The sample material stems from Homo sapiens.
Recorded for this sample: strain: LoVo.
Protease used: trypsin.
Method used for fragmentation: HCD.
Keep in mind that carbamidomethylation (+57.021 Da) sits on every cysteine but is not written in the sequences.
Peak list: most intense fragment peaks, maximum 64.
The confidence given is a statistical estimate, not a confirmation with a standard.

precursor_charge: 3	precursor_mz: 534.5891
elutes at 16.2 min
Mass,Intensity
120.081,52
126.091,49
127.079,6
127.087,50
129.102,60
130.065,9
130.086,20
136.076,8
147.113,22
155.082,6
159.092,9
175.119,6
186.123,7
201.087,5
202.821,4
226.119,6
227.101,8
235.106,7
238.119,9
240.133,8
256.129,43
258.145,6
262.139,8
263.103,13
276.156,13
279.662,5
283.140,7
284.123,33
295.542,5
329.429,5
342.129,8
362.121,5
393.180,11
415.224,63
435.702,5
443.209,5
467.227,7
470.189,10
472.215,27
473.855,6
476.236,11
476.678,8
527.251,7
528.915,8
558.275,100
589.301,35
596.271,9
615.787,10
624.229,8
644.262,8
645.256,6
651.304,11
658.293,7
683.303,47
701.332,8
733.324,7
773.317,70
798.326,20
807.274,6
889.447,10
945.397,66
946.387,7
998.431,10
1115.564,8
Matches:
- (carb)-KEADPEDGKPVMDK (firm, 98%)
Modified residues: carbamylation on the N-terminus; Elemental formula: C66H108N18O26S; Mass error: +3.2 ppm; Backbone bonds with an ion: 8 of 13; From protein: Calpastatin (CAST, P20810); Residues: 444-457; Protein's organism: Homo sapiens
Marked peaks:
  147.11 y1
  262.14 y2
  393.18 y3
  589.30 y5
  889.45 y8
  558.28 y10++
  615.79 y11++
  651.30 y12++
  129.10 y1-H2O
  130.09 y1-NH3
  283.14 b2-H2O
  284.12 b2-NH3
  470.19 b4-NH3
  235.11 b4-H2O++
  528.92 parent-NH3+++
  342.13 internal DPE